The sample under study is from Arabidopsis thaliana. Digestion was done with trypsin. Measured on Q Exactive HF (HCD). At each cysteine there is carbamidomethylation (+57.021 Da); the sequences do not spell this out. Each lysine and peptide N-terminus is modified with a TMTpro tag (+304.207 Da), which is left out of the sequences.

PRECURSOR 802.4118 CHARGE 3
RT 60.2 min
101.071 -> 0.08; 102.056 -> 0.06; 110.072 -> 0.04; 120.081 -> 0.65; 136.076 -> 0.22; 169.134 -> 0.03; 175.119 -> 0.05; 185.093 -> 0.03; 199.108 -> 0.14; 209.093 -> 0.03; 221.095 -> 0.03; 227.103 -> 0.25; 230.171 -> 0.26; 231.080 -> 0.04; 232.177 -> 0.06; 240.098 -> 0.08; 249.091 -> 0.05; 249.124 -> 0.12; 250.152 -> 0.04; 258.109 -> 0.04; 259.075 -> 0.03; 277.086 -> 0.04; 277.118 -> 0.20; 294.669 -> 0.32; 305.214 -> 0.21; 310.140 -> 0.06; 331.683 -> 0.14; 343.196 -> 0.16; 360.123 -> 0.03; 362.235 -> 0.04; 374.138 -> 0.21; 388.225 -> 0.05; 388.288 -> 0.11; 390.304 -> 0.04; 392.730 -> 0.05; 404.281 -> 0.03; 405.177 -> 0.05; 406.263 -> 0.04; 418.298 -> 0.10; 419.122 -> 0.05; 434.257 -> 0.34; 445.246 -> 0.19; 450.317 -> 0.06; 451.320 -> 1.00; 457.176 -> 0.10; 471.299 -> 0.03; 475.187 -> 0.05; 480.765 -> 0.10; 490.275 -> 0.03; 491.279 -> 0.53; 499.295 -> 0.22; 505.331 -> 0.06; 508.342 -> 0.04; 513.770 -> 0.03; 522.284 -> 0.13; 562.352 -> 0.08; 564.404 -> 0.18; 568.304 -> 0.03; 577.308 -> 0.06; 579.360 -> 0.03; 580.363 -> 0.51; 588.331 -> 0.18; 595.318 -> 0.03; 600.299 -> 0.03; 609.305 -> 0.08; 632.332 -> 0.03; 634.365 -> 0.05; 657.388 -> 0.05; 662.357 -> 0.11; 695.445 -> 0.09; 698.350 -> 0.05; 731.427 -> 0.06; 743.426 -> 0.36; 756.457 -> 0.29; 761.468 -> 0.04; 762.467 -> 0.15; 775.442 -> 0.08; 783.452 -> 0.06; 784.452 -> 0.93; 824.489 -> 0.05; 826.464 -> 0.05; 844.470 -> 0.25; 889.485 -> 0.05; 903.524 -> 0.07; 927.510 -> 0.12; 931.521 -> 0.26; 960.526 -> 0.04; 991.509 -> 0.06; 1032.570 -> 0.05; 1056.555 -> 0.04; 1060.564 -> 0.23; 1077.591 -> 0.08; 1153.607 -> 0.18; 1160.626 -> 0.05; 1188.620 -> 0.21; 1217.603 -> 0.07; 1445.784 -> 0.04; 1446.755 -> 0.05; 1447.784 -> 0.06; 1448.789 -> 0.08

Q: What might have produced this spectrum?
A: EGPPVFEQPEM(+15.99)TYEK
Est. probability: 0.99

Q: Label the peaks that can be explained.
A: 451.32 (y1); 580.36 (y2); 743.43 (y3); 844.47 (y4); 991.51 (y5); 1217.60 (y7); 609.31 (y7++); 434.26 (b1); 491.28 (b2); 588.33 (b3); 784.45 (b5); 931.52 (b6); 1060.56 (b7); 1188.62 (b8); 562.35 (y2-H2O); 826.46 (y4-H2O); 927.51 (y5-CH4SO); 1056.56 (y6-CH4SO); 1153.61 (y7-CH4SO); 577.31 (y7-CH4SO++); 600.30 (y7-H2O++); 406.26 (a1); 756.46 (a5); 903.52 (a6); 1032.57 (a7); 1160.63 (a8); 199.11 (internal-PE-CO); 209.09 (internal-PE-H2O); 221.10 (internal-M(+15.99)T-CO); 227.10 (internal-PE); 231.08 (internal-M(+15.99)T-H2O); 240.10 (internal-EQ-H2O); 249.09 (internal-M(+15.99)T); 249.12 (internal-FE-CO); 258.11 (internal-EQ); 259.08 (internal-EM(+15.99)-H2O); 277.09 (internal-EM(+15.99)); 277.12 (internal-FE); 374.14 (internal-PEM(+15.99)); 405.18 (internal-FEQ); 475.19 (internal-PEM(+15.99)T); 698.35 (internal-PPVFEQ); 101.07 (imm(Q)); 102.06 (imm(E)); 120.08 (imm(F)); 136.08 (imm(Y)); 305.21 (whole tag)

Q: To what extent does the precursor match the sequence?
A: The m/z should be 802.4112 in theory, so the error is +0.8 ppm.

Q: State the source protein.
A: Ribulose bisphosphate carboxylase/oxygenase activase, chloroplastic (RCA, P10896), residues 378 to 392 (other genes whose proteins hold it: 1).